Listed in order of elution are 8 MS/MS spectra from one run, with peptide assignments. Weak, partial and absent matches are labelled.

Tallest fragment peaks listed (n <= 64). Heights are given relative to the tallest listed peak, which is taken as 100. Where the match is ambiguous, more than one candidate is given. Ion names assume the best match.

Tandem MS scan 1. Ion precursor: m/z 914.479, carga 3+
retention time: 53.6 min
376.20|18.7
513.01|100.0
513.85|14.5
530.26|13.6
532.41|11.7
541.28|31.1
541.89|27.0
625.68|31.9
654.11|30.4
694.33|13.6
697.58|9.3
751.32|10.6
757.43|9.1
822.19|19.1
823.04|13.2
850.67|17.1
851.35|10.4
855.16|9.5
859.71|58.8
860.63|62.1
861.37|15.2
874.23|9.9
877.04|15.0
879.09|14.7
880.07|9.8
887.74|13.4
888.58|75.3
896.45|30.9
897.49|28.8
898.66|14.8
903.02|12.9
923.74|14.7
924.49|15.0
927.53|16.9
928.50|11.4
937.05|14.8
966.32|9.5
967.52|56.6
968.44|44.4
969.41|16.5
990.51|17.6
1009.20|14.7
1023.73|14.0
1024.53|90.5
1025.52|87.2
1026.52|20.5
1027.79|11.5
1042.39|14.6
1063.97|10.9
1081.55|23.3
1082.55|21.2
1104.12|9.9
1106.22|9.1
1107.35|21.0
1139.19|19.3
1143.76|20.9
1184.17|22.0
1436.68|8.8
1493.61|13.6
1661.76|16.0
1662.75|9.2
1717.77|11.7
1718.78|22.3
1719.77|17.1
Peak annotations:
y1	376.20
y3	532.41
y5	757.43
y7	927.53
y9	1081.55
y9(2+)	541.28
y12(2+)	654.11
y13(2+)	697.58
y19(2+)	923.74
b4	530.26
b8	896.45
b9	967.52
b19	1717.77
y18-H2O(2+)	879.09
y8(2+) or b10(2+)	513.01
y17(2+) or b19(2+)	859.71
y8 or b10	1024.53
y7 13C	928.50
b9 13C	968.44
Proposed sequence: (tmt)-GEGGPP(ox)GVAGPP(ox)GGSGPAGPP(ox)GPQGVK(tmt), 60%

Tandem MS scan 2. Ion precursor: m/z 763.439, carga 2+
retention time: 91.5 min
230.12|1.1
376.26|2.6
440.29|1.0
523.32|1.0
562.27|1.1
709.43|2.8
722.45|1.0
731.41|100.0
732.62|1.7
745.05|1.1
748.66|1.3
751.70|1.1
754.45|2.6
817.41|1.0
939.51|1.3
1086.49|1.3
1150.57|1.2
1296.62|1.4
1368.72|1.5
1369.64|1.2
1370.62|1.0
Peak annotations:
y1	376.26
y4	709.43
b2	440.29
b5	817.41
b8	1150.57
precursor-H2O(2+)	754.45
Proposed sequence: (tmt)-PLM(ox)TEFSVK(tmt), 90%
Calculated mass: 1524.8627 Da; Cleavages seen: 3 of 8; Protein: Inter-alpha-trypsin inhibitor heavy chain H5 (ITIH5, Q86UX2); Residues: 49-57; Species: Homo sapiens

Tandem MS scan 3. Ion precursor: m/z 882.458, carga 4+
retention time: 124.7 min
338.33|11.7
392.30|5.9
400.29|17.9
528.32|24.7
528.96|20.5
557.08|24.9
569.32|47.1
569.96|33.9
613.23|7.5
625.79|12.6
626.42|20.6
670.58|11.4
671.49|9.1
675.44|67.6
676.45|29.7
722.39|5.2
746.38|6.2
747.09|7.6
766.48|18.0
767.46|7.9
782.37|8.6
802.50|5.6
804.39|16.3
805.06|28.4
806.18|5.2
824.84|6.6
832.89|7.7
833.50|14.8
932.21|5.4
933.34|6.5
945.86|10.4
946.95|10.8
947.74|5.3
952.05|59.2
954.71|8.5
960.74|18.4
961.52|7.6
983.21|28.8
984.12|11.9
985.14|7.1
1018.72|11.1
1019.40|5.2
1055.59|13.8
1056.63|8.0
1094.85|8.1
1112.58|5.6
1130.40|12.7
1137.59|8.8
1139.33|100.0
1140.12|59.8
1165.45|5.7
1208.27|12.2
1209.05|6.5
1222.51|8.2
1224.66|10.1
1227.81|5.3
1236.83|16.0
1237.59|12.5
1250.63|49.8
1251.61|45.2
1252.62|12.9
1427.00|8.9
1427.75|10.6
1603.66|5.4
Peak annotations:
y8	1055.59
y9	1112.58
y9(2+)	557.08
y14(2+)	804.39
y15(2+)	832.89
y17(2+)	954.71
y18(2+)	983.21
y19(2+)	1018.72
y22(2+)	1139.33
b2	400.29
b6	766.48
b10	1137.59
b10(2+)	569.32
b11	1250.63
b11(2+)	625.79
b14(2+)	746.38
b18(2+)	932.21
b19(2+)	960.74
b24(2+)	1208.27
b25(2+)	1236.83
b25-H2O(2+)	1227.81
y3-H2O or y8(2+)	528.32
b6 13C	767.46
y8 13C	1056.63
b11 13C	1251.61
Proposed sequence: (tmt)-GIP(ox)GPVGEQGLP(ox)GAAGQDGPP(ox)GPMGP(ox)P(ox)GLP(ox)GLK(tmt), 30%

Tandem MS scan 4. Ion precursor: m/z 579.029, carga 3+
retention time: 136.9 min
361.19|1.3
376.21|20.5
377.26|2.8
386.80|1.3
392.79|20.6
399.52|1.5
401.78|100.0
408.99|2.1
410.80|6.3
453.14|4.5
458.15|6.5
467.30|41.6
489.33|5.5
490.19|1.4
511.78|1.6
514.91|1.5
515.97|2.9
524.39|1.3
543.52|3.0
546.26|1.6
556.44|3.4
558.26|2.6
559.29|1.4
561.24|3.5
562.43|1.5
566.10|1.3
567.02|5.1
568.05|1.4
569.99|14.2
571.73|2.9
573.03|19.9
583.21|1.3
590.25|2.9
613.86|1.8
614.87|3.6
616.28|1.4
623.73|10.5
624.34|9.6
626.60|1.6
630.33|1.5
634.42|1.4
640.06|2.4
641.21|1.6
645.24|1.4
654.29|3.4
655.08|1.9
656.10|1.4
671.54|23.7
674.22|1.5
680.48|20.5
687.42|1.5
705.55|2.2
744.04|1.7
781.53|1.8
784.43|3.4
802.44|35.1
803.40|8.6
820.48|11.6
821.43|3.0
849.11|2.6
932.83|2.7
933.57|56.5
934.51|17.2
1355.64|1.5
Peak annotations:
y1	376.21
y2	489.33
y3	590.25
y5	802.44
y8(2+)	556.44
b4	624.34
b6	820.48
b6(2+)	410.80
b7	933.57
b7(2+)	467.30
b8(2+)	515.97
b10(2+)	623.73
b11(2+)	680.48
y5-H2O	784.43
b10-H2O(2+)	614.87
b11-H2O(2+)	671.54
b6-H2O(2+) or y5(2+)	401.78
precursor-H2O(3+)	573.03
y1 13C	377.26
y2 13C	490.19
y5 13C	803.40
b6 13C	821.43
b7 13C	934.51
Proposed sequence: (tmt)-PSPLPVIPDTIK(tmt), 99%
Calculated mass: 1734.0697 Da; Cleavages seen: 7 of 11; Protein: E3 ubiquitin-protein ligase HUWE1 (HUWE1, Q7Z6Z7); Residues: 1932-1943; Species: Homo sapiens

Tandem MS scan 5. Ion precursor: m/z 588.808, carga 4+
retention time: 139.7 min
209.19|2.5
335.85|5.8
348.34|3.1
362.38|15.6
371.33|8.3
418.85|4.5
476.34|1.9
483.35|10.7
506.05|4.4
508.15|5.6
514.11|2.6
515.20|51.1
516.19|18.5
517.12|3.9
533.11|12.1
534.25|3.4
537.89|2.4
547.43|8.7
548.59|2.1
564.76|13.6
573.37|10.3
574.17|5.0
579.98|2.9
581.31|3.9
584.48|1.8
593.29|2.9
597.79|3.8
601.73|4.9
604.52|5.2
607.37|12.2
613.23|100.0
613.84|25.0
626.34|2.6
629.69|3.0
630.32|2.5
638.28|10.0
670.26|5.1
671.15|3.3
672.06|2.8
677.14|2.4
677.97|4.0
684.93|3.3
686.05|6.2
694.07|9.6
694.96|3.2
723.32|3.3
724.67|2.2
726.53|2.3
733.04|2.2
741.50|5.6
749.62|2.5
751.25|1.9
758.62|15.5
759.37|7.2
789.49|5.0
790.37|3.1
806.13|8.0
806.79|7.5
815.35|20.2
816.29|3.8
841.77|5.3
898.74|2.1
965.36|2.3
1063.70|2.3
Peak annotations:
y4	476.34
y5	533.11
y6	670.26
y7(2+)	371.33
y10(2+)	573.37
y12(2+)	694.07
y13(2+)	758.62
y14(2+)	815.35
y16(3+)	613.23
b3	515.20
b5(2+)	362.38
b7	965.36
b7(2+)	483.35
b8(2+)	547.43
y10-NH3(2+) or y10-H2O(2+)	564.76
b12(2+) or y14-H2O(2+)	806.13
b3 13C	516.19
y5 13C	534.25
Proposed sequence: (tmt)-GLDAHLEQIFQEAHGMVAR as its M+1 isotope, 80% / (tmt)-GLDAHLEQ(deam)IFQEAHGMVAR, 5%
The 1 Da shift has two readings: isotope or deamidation.
Protein: Spectrin beta chain, erythrocytic (SPTB, P11277); Residues: 688-706; Species: Homo sapiens

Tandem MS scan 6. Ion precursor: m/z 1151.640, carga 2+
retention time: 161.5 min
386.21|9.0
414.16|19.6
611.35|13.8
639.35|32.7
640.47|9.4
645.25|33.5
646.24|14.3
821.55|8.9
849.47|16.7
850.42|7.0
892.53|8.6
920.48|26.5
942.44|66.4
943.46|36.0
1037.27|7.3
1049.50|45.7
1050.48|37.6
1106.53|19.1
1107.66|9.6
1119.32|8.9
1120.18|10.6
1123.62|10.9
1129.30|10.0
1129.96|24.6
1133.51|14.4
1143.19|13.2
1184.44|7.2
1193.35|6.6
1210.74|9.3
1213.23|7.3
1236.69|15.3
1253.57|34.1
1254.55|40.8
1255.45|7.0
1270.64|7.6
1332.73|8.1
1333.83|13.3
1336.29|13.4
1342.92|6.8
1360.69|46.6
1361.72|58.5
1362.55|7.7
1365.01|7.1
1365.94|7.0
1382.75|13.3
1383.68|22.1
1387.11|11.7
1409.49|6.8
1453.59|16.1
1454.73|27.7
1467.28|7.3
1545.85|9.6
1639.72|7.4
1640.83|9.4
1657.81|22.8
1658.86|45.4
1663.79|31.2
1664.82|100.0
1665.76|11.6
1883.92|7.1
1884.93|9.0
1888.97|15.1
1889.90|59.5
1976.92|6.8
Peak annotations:
y5	645.25
y8	942.44
y11	1253.57
y12	1382.75
y13	1453.59
y15	1663.79
y17	1888.97
b2	414.16
b4	639.35
b6	849.47
b7	920.48
b8	1049.50
b11	1360.69
b14	1657.81
b16	1883.92
b9-NH3	1133.51
b14-H2O	1639.72
b14-NH3	1640.83
a2	386.21
a4	611.35
a6	821.55
a7	892.53
a11	1332.73
b4 13C	640.47
y5 13C	646.24
b6 13C	850.42
y8 13C	943.46
b8 13C	1050.48
b16 13C	1884.93
Proposed sequence: (tmt)-PSPQPLAETPIPSLPEFPR, 90%
Calculated mass: 2301.2572 Da; Cleavages seen: 8 of 18; Protein: Tensin-1 (TNS1, Q9HBL0); Residues: 805-823; Species: Homo sapiens

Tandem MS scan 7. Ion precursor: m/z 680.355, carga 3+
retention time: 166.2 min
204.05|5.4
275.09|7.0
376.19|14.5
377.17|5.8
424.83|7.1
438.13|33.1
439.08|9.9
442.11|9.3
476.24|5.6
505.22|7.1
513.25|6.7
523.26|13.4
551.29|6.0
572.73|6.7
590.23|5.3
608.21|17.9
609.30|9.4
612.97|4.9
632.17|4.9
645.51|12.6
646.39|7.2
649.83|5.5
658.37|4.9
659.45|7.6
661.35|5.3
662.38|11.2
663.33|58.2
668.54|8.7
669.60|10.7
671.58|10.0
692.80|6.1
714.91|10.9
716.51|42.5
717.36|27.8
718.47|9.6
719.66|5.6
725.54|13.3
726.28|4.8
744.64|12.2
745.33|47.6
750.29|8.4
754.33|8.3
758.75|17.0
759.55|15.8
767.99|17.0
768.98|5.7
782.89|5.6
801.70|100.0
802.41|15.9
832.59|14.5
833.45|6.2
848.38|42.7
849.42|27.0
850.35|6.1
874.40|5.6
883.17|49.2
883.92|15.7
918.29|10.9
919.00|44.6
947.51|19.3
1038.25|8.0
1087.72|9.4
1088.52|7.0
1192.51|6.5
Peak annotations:
y2	204.05
y3	275.09
y4	438.13
y5	551.29
y6	608.21
y8	750.29
b2	476.24
b5	848.38
b9(2+)	645.51
b11(2+)	716.51
b12(2+)	745.33
b13(2+)	801.70
b14(2+)	883.17
b15(2+)	918.29
y6-H2O	590.23
y7-H2O	661.35
y4 13C	439.08
y6 13C	609.30
b5 13C	849.42
Proposed sequence: (tmt)-VFLQMPSEQAAGLYAGQ, 90%
Calculated mass: 2038.0397 Da; Cleavages seen: 8 of 16; Protein: Collagen alpha-1(VIII) chain (COL8A1, P27658); Residues: 714-730; Species: Homo sapiens

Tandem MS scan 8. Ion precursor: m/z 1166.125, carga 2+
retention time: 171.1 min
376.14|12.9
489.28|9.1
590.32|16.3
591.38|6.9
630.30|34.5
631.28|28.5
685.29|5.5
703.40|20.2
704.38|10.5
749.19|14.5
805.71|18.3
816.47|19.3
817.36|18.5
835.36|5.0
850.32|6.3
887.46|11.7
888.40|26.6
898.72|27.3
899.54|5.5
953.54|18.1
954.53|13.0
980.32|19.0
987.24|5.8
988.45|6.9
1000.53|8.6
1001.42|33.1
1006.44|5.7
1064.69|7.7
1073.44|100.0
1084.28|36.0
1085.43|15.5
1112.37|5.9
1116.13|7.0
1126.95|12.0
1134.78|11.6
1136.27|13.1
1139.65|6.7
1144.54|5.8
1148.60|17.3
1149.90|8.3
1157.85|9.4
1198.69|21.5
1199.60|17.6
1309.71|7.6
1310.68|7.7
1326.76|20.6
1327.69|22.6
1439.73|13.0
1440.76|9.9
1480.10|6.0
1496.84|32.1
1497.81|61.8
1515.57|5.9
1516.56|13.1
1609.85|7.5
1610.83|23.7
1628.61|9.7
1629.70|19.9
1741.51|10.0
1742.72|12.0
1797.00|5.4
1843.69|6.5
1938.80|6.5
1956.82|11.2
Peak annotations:
y1	376.14
y2	489.28
y3	590.32
y4	703.40
y5	816.47
y6	953.54
y8	1198.69
y9	1326.76
y10	1439.73
y11	1496.84
y12	1609.85
y13(2+)	898.72
y14(2+)	980.32
y16(2+)	1073.44
b7	835.36
b13	1515.57
b14	1628.61
y4-H2O	685.29
y9-NH3	1309.71
b9-H2O	987.24
b9-NH3	988.45
b17-NH3	1938.80
y11(2+) or b13-H2O(2+)	749.19
y12(2+) or b14-H2O(2+)	805.71
precursor-NH3(2+)	1157.85
y3 13C	591.38
y4 13C	704.38
y6 13C	954.53
y8 13C	1199.60
y9-NH3 13C	1310.68
y10 13C	1440.76
Proposed sequence: ADGEYWLGLQNMHLLTLK(tmt), 99%
Calculated mass: 2330.2296 Da; Cleavages seen: 14 of 17; Protein: Microfibril-associated glycoprotein 4 (MFAP4, P55083); Residues: 106-123; Species: Homo sapiens

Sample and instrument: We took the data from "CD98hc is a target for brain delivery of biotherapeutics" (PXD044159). The sample was taken from Homo sapiens. Digest: trypsin. Fragmentation was carried out by CID, with Orbitrap Fusion as the instrument. MS2 resolution: low (0.5 m/z tolerance).